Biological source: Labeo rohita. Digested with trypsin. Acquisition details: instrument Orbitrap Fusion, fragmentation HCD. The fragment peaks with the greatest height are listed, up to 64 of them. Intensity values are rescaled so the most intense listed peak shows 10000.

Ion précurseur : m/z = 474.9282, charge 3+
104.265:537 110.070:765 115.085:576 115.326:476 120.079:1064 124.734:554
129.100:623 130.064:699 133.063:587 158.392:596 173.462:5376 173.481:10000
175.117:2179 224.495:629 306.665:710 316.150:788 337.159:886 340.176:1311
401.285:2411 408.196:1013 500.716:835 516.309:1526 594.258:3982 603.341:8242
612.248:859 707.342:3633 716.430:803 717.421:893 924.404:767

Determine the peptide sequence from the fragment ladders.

The precursor ion at m/z 474.9282 carries charge 3+, so its neutral mass is 1421.763 Da.

In the y series, reading runs from the C-terminus and begins at water plus a proton (19.018):
y1 175.117: +156.099 = R
y3 401.285: +226.168 = a gap consistent with L/I + L/I
y4 516.309: +115.024 = D
y5 603.341: +87.032 = S
y6 716.430: +113.089 = L/I
MH+ exceeds the last y ion by 706.34, corresponding to an open gap

Reading from the N-terminal end, the b series starts at a proton (1.007):
b? 337.159: +336.152 = an open gap
b? 408.196: +71.037 = A
b? 594.258: +186.062 = a gap consistent with W, or A + D, or E + G
b? 707.342: +113.084 = L/I

What the steps support is [336.152]A[186.062]LLSD[226.168]R; they leave the rest open. L is written for L/I.

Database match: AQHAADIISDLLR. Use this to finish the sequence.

The gap of 336.152 is AQH, calculated 336.155.
The gap of 186.062 is AD, calculated 186.064.
The gap of 226.168 is LL, calculated 226.168.
Total: 1421.763 Da calculated, 1421.763 Da from the precursor.

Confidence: confident
Fragment matches: 110.070 -> imm(H) | 175.117 -> y1 | 316.150 -> int(ISD) | 337.159 -> b3 | 401.285 -> y3 | 408.196 -> b4 | 516.309 -> y4 | 594.258 -> b6 | 603.341 -> y5 | 707.342 -> b7 | 716.430 -> y6